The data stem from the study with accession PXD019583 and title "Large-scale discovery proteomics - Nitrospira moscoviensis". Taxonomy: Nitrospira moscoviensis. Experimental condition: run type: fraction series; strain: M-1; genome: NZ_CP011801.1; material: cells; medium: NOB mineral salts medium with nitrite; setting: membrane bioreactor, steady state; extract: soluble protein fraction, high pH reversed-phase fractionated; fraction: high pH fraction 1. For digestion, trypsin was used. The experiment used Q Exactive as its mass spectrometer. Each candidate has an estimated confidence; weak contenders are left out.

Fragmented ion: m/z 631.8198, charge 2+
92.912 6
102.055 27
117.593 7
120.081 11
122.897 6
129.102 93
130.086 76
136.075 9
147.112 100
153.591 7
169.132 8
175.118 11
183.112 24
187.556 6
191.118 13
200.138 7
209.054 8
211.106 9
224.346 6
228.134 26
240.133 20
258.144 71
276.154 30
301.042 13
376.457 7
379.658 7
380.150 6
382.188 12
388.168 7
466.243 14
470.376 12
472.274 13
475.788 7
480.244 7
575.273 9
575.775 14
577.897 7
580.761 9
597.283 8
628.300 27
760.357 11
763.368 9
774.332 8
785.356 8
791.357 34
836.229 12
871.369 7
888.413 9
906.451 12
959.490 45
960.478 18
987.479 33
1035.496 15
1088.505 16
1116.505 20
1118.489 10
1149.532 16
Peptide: LNEDRYPVEK, probability 0.99
Modified residues: none | Elemental formula: C55H87N15O19 | Theoretical neutral mass: 1261.6303 Da | Precursor mass error: -4.1 ppm | Matched intensity: 68% | Bonds covered: 8 of 9 | Source protein: MazG nucleotide pyrophosphohydrolase (NITMOv2_3338, A0A0K2GFK4) | Taxon: Nitrospira moscoviensis | Observed mass: 1261.625 Da | Residues whose order the peaks leave open: D4-R5
Identified fragments: y1 +K (147.11), y2 +E (276.15), y4 +PV (472.27), y7 +DRY (906.45), y8 +E (1035.50), y9 +N (1149.53), y9++ (575.27), b2 +LN (228.13), b5 +EDR (628.30), b6 +Y (791.36), b7 +P (888.41), b8 +V (987.48), b9 +E (1116.51), y1-H2O (129.10), y1-NH3 (130.09), y2-H2O (258.14), b2-NH3 (211.11), b6-NH3 (774.33), b7-NH3 (871.37), a2 (200.14), a6 (763.37), a8 (959.49), immonium E (102.06), immonium Y (136.08)